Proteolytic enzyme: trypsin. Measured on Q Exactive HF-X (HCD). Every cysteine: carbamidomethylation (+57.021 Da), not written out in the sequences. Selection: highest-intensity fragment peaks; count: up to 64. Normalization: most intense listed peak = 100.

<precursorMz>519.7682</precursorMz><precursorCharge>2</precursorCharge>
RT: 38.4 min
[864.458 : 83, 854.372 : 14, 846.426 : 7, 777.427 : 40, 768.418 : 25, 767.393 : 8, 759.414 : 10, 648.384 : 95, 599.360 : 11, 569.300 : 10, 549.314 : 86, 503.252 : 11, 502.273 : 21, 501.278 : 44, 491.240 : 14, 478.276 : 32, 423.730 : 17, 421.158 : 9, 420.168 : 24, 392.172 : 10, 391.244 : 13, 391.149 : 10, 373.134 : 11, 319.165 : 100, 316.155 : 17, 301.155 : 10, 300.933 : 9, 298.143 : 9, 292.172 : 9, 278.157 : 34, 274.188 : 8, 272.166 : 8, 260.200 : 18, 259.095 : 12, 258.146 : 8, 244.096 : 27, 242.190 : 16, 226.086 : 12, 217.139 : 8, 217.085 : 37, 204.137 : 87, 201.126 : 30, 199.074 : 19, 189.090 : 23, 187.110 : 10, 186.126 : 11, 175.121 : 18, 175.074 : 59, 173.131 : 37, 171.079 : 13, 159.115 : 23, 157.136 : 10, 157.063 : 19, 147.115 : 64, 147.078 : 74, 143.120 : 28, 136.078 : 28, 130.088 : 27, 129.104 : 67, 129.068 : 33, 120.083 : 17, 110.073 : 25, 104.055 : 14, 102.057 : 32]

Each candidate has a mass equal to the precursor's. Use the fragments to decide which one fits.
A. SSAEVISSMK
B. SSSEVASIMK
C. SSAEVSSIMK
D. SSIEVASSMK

The answer is B, SSSEVASIMK. b and y ions matched in the spectrum: 4 for A, 10 for B, 6 for C and 4 for D.

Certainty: 99%
Identified fragments: y1+ +K at 147.115, y2+ +M at 278.157, y3+ +I at 391.244, y4+ +S at 478.276, y5+ +A at 549.314, y6+ +V at 648.384, y7+ +E at 777.427, y8+ +S at 864.458, b2+ +SS at 175.074, b4+ +SE at 391.149, y1-H2O+ at 129.104, y1-NH3+ at 130.088, y7-H2O+ at 759.414, y8-H2O++ at 423.730, b2-H2O+ at 157.063, b3-H2O+ at 244.096, a2+ at 147.078, int SI-CO at 173.131, int SE-CO at 189.090, int SE-H2O at 199.074, int SI at 201.126, int SE at 217.085, int VAS at 258.146, int ASI at 272.166, int SEV-H2O at 298.143, int SEV at 316.155, imm. E at 102.057, imm. M at 104.055